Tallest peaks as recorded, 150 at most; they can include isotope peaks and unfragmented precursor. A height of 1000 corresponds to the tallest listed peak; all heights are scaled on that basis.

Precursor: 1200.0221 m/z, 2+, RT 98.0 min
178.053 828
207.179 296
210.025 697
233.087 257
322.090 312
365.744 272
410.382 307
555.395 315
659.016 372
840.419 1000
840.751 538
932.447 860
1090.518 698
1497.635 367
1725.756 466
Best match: MLNDEAVEYEDGTPATEAQMGK
Confidence in the match: 60%
Lower-ranked matches: none in contention
Observed mass: 2398.030 Da
Explained peaks: y9 932.447 | y11 1090.518 | y14 1497.635 | y16 1725.756

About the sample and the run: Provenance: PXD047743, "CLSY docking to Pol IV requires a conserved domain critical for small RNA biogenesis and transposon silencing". The biological material was derived from Arabidopsis thaliana. Experimental condition: material: flowers, immunoprecipitated. Digestion protease: trypsin. Spectra were acquired on Q Exactive.